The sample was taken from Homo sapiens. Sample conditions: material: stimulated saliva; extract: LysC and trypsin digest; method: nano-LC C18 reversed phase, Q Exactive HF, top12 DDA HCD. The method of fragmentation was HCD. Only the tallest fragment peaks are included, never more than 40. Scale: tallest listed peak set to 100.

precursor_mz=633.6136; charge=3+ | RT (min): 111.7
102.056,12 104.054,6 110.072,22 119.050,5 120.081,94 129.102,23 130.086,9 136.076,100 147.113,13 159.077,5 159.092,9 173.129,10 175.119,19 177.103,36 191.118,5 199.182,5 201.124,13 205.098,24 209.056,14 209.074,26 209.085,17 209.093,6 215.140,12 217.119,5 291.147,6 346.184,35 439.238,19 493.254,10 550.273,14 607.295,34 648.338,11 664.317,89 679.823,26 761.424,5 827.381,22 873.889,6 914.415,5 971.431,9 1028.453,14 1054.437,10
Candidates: {"GFAGGYGGGFGGSYGGGFGGGR": "high"}
Modified residues: none
Elemental formula: C85H111N25O26
Precursor mass error: +3.0 ppm
Matched intensity: 64%
Protein: Keratin, type II cytoskeletal 2 oral (KRT76, Q01546)
Residues: 89-110
Precursor neutral mass: 1897.819 Da
What each peak is: Y immonium (136.076); F immonium (120.081); y8 (664.317); a2 (177.103); y4 (346.184); y7 (607.295); b2 (205.098); y9 (827.381); y1 (175.119); y12 (1028.453); y6 (550.273); b13-18 (1054.437); y5 (493.254); y11 (971.431); y10 (914.415)